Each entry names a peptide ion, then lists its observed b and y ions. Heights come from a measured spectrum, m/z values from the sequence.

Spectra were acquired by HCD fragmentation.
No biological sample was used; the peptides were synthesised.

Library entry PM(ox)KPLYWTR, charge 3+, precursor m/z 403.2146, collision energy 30
	175.119(25.0) (y1)
	245.095(16.0) (b2)
	276.167(35.0) (y2)
	292.167(3.0) (b5 2+)
	313.158(6.0) (y4 2+)
	373.190(10.0) (b3)
	373.699(2.0) (b6 2+)
	418.227(13.0) (y6 2+)
	462.246(100.0) (y3)
	470.243(2.0) (b4)
	482.274(10.0) (y7 2+)
	555.792(4.0) (y8 2+)
	583.327(3.0) (b5)
	625.309(64.0) (y4)
	738.393(9.0) (y5)
	746.391(2.0) (b6)
	835.446(38.0) (y6)

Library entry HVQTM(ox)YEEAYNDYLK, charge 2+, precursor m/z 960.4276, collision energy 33
	147.113(25.0) (y1)
	237.135(100.0) (b2)
	260.197(24.0) (y2)
	365.193(14.0) (b3)
	423.260(20.0) (y3)
	453.195(5.0) (b7 2+)
	466.241(8.0) (b4)
	517.716(6.0) (b8 2+)
	538.287(11.0) (y4)
	553.235(3.0) (b9 2+)
	613.276(9.0) (b5)
	652.330(18.0) (y5)
	749.301(5.0) (b12 2+)
	776.340(13.0) (b6)
	815.393(16.0) (y6)
	886.430(15.0) (y7)
	905.382(14.0) (b7)
	1015.473(10.0) (y8)
	1034.425(17.0) (b8)
	1105.462(25.0) (b9)
	1144.516(13.0) (y9)
	1268.525(5.0) (b10)
	1307.579(14.0) (y10)
	1497.595(7.0) (b12)
	1555.662(4.0) (y12)
	1683.721(4.0) (y13)

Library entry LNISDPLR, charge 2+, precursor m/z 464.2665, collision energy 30
	175.119(10.0) (y1)
	228.134(77.0) (b2)
	341.218(3.0) (b3)
	350.703(1.0) (y6 2+)
	385.256(100.0) (y3)
	500.283(19.0) (y4)
	587.315(68.0) (y5)
	700.399(55.0) (y6)
	814.442(22.0) (y7)

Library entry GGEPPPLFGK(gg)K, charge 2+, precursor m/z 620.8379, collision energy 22
	115.050(1.0) (b2)
	244.093(3.0) (b3)
	341.146(3.0) (b4)
	438.198(1.0) (b5)
	446.272(1.0) (y3)
	450.769(2.0) (y7 2+)
	499.295(100.0) (y8 2+)
	563.816(2.0) (y9 2+)
	593.341(1.0) (y4)
	795.404(1.0) (b8)
	803.477(3.0) (y6)
	900.530(9.0) (y7)
	997.583(7.0) (y8)

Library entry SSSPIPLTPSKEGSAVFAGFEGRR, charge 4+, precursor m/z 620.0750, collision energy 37
	175.071(10.0) (b2)
	175.119(12.0) (y1)
	194.624(3.0) (y3 2+)
	262.103(1.0) (b3)
	359.156(2.0) (b4)
	361.191(1.0) (y6 2+)
	388.242(4.0) (y3)
	396.709(3.0) (y7 2+)
	470.243(5.0) (y8 2+)
	504.264(4.0) (y14 3+)
	519.778(3.0) (y9 2+)
	533.274(3.0) (y15 3+)
	555.296(4.0) (y10 2+)
	565.625(25.0) (y16 3+)
	598.812(4.0) (y11 2+)
	599.308(23.0) (y17 3+)
	627.323(29.0) (y12 2+)
	637.002(2.0) (y18 3+)
	664.353(4.0) (y5)
	669.353(25.0) (y19 3+)
	691.844(26.0) (y13 2+)
	721.374(3.0) (y6)
	755.892(11.0) (y14 2+)
	792.411(2.0) (y7)
	799.408(20.0) (y15 2+)
	847.934(100.0) (y16 2+)
	898.458(25.0) (y17 2+)
	939.480(2.0) (y8)
	955.000(10.0) (y18 2+)
	1003.526(27.0) (y19 2+)
	1253.639(1.0) (y12)

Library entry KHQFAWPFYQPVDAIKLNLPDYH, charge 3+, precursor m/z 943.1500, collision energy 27
	156.077(100.0) (y1)
	266.161(29.4) (b2)
	319.140(70.6) (y2)
	394.220(11.8) (b3)
	448.232(11.8) (b7 2+)
	500.267(11.8) (y8 2+)
	521.767(17.7) (b8 2+)
	531.220(70.6) (y4)
	541.288(11.8) (b4)
	592.327(11.8) (y10 2+)
	603.298(23.5) (b9 2+)
	612.325(29.4) (b5)
	644.304(11.8) (y5)
	649.841(5.9) (y11 2+)
	667.327(47.1) (b10 2+)
	715.854(11.8) (b11 2+)
	747.901(82.4) (y13 2+)
	758.347(23.5) (y6)
	765.388(11.8) (b12 2+)
	798.405(82.4) (b6)
	822.902(11.8) (b13 2+)
	858.420(29.4) (b14 2+)
	871.431(35.3) (y7)
	893.462(11.8) (y15 2+)
	895.457(5.9) (b7)
	914.962(23.5) (b15 2+)
	966.996(5.9) (y16 2+)
	979.010(5.9) (b16 2+)
	999.526(29.4) (y8)
	1015.523(64.7) (y17 2+)
	1035.552(11.8) (b17 2+)
	1042.526(17.7) (b8)
	1092.573(5.9) (b18 2+)
	1108.562(23.5) (y18 2+)
	1112.610(5.9) (y9)
	1144.081(5.9) (y19 2+)
	1149.115(17.7) (b19 2+)
	1183.647(11.8) (y10)
	1205.589(17.7) (b9)
	1217.615(17.7) (y20 2+)
	1255.155(23.5) (b21 2+)
	1281.644(11.8) (y21 2+)
	1298.674(17.7) (y11)
	1333.648(17.7) (b10)
	1336.687(11.8) (b22 2+)
	1494.795(11.8) (y13)

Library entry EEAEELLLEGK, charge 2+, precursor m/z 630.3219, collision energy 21
	147.113(5.0) (y1)
	204.134(67.0) (y2)
	259.092(56.0) (b2)
	330.130(27.0) (b3)
	333.177(66.0) (y3)
	446.261(100.0) (y4)
	459.172(7.0) (b4)
	465.761(8.0) (y8 2+)
	501.279(25.0) (y9 2+)
	559.345(87.0) (y5)
	565.801(2.0) (y10 2+)
	588.215(6.0) (b5)
	672.429(73.0) (y6)
	701.299(8.0) (b6)
	801.472(83.0) (y7)
	814.383(10.0) (b7)
	927.467(6.0) (b8)
	930.514(38.0) (y8)
	1001.551(71.0) (y9)
	1056.510(5.0) (b9)
	1130.594(1.0) (y10)

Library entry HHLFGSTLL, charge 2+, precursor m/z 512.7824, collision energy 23
	132.102(36.5) (y1)
	245.186(40.6) (y2)
	275.125(10.4) (b2)
	296.653(2.1) (b5 2+)
	340.169(3.1) (b6 2+)
	346.234(4.2) (y3)
	388.209(8.3) (b3)
	390.693(54.2) (b7 2+)
	447.235(30.2) (b8 2+)
	490.287(2.1) (y5)
	535.278(8.3) (b4)
	592.299(8.3) (b5)
	637.356(3.1) (y6)
	679.331(13.5) (b6)
	780.379(100.0) (b7)
	893.463(47.9) (b8)

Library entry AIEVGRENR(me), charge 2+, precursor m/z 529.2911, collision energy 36
	185.128(71.0) (b2)
	189.135(51.0) (y1)
	294.664(4.0) (y4 2+)
	303.178(61.0) (y2)
	314.171(39.0) (b3)
	323.175(8.0) (y5 2+)
	372.709(100.0) (y6 2+)
	413.239(2.0) (b4)
	432.220(16.0) (y3)
	437.230(18.0) (y7 2+)
	493.773(13.0) (y8 2+)
	626.362(14.0) (b6)
	645.343(7.0) (y5)
	744.411(6.0) (y6)
	755.405(25.0) (b7)
	869.448(22.0) (b8)
	873.454(7.0) (y7)

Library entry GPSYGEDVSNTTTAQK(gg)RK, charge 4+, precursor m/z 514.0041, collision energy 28
	147.113(1.0) (y1)
	155.081(5.0) (b2)
	242.114(5.0) (b3)
	303.214(1.0) (y2)
	372.727(4.0) (y5 2+)
	405.177(3.0) (b4)
	416.893(1.0) (y10 3+)
	423.251(13.0) (y6 2+)
	462.198(2.0) (b5)
	473.775(27.0) (y7 2+)
	524.299(40.0) (y8 2+)
	545.352(1.0) (y3)
	581.320(48.0) (y9 2+)
	591.241(5.0) (b6)
	624.836(100.0) (y10 2+)
	673.410(3.0) (y4)
	674.371(7.0) (y11 2+)
	706.268(51.0) (b7)
	731.884(8.0) (y12 2+)
	744.448(4.0) (y5)
	805.336(11.0) (b8)
	824.916(4.0) (y14 2+)
	845.495(4.0) (y6)
	892.368(1.0) (b9)
	946.543(3.0) (y7)
	1006.411(1.0) (b10)

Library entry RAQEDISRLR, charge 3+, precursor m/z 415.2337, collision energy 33
	175.119(55.0) (y1)
	228.146(7.0) (b2)
	266.172(4.0) (y4 2+)
	288.203(11.0) (y2)
	322.714(100.0) (y5 2+)
	356.204(16.0) (b3)
	380.227(12.0) (y6 2+)
	478.749(14.0) (b8 2+)
	485.247(20.0) (b4)
	508.778(6.0) (y8 2+)
	531.336(6.0) (y4)
	535.291(3.0) (b9 2+)
	544.296(29.0) (y9 2+)
	600.274(89.0) (b5)
	713.358(2.0) (b6)